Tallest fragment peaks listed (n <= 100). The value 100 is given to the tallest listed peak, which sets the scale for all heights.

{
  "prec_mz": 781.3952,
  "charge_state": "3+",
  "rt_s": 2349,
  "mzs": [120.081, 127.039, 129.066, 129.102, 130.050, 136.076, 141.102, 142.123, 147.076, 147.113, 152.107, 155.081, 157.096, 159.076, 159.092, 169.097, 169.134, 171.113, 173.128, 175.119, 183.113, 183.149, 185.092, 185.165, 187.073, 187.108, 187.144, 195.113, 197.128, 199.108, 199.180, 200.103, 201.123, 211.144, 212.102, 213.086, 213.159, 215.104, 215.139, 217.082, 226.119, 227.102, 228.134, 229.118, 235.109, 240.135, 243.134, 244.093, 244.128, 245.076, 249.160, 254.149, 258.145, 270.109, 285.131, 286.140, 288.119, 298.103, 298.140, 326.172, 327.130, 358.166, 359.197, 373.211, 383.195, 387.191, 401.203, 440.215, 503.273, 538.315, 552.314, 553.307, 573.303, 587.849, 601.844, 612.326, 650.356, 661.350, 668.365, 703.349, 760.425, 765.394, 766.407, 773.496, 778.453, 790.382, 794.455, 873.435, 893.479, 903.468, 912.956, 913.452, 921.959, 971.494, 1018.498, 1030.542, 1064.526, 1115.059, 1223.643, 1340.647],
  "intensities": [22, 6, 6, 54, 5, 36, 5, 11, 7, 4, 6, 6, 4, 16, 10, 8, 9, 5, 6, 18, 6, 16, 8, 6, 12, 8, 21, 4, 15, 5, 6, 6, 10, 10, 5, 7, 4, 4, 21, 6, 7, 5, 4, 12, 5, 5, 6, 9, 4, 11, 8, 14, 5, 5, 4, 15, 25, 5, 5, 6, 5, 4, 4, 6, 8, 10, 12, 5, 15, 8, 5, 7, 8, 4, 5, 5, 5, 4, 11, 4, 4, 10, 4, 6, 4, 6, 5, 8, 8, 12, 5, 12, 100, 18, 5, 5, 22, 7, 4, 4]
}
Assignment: LTGEVPSEQQVRDLSAEWAAR - 0.99
Elemental formula: C100H160N30O35
Theoretical neutral mass: 2341.1662 Da
Precursor mass error: -1.1 ppm
Cleavages seen: 12 of 20
Observed mass: 2341.164 Da
Termini: one end was not made by the enzyme
Order not fixed by the main ion series: G3-E4, S7-E8, Q9-R12, A16-E17, W18-A20
Fragment assignments: 921.959 (y(16)(2+)) | 288.119 (int(TGE)) | 1064.526 (y(19)(2+)) | 215.139 (b(2)) | 187.144 (a(2)) | 175.119 (y(1)) | 971.494 (y(17)(2+)) | 286.140 (int(GEV)) | 503.273 (y(4)) | 197.128 (b(2)-18) | 254.149 (b(3)-18) | 913.452 (y(16)-17(2+)) | 401.203 (b(4)) | 903.468 (y(8)) | 159.092 (imm W) | 387.191 (int(TGEV)) | 765.394 (y(13)(2+)) | 873.435 (y(15)(2+)) | 383.195 (b(4)-18) | 1115.059 (y(20)(2+)) | 326.172 (int(EVP)) | 373.211 (a(4)) | 790.382 (y(7)) | 1018.498 (y(9)) | 912.956 (y(16)-18(2+)) | 270.109 (int(TGE-18)) | 703.349 (y(6))

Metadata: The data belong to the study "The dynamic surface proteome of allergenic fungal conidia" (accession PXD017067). Recorded for this sample: organism: Alternaria alternata; material: resting conidia. The digest was prepared with trypsin. Mass spectrometer used: Q Exactive.